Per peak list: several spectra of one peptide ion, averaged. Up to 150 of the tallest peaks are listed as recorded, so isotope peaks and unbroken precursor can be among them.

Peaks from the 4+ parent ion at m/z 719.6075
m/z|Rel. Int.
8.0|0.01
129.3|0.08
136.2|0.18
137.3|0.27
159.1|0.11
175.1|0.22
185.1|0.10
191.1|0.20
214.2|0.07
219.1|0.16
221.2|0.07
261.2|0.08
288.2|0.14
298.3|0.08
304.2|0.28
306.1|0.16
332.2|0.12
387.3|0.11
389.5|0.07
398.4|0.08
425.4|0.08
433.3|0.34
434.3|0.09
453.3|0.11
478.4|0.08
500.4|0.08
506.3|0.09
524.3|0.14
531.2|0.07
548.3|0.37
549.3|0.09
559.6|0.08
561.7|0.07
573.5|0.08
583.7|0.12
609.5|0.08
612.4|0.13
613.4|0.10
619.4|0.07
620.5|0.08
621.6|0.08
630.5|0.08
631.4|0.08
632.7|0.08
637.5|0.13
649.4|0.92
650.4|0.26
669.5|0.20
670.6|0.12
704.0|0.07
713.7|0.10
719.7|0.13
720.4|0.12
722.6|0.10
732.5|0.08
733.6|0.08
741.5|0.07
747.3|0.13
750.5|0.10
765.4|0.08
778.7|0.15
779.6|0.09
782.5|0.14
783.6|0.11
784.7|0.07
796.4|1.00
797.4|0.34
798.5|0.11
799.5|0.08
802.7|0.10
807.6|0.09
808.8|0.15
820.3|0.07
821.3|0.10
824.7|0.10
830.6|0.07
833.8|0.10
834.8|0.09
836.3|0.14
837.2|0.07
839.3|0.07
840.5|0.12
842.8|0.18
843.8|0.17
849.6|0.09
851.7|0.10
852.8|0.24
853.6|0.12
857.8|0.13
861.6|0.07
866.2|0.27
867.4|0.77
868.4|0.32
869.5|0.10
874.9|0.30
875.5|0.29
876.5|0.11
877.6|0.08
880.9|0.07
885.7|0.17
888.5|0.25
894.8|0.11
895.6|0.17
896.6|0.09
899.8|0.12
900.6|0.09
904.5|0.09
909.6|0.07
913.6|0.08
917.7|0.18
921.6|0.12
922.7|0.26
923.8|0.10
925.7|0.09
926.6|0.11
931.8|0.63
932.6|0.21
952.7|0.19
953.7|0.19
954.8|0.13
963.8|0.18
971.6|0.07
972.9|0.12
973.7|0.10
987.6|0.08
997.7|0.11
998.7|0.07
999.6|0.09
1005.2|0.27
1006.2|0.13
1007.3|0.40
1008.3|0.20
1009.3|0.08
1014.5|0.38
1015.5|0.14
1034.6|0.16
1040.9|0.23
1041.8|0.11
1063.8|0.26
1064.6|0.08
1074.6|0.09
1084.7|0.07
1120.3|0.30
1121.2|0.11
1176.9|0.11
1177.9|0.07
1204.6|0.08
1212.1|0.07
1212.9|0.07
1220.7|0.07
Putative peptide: TGFM(ox)AILLSHYRPSGTIFAFTDEER - 99%
Calculated mass: 2874.4011 Da
Explained intensity: 41%
Cleavages seen: 19 of 24
Order not shown by the fragments: T1-G2, H10-R12, P13-G15
Matched peaks: 796.4 y(6) | 649.4 y(5) | 867.4 y(7) | 931.8 b(17)++ | 1007.3 y(17)++ | 1014.5 y(8) | 548.3 y(4) | 433.3 y(3) | 797.4 y(6) iso1 | 868.4 y(7) iso1 | 874.9 b(16)++ | 1120.3 y(19)++ | 304.2 y(2) | 1005.2 b(18)++ | 650.4 y(5) iso1 | 1063.8 y(18)++ | 175.1 y(1) | 136.2 Imm-Y | 963.8 y(16)++ | 306.1 b(3) | 1015.5 y(8) iso1 | 288.2 b(3)-H2O | 524.3 b(5) | 1176.9 y(20)++ | 159.1 b(2) | 453.3 b(4) | 824.7 b(15)++ | 434.3 y(3) iso1 | 549.3 y(4) iso1 | 704.0 b(12)++ | 1212.1 y(21)++ | 619.4 b(6)-H2O

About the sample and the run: Species: Zea mays. The data were collected using HCD fragmentation. Low-resolution MS/MS; allow 0.5 m/z on fragment masses.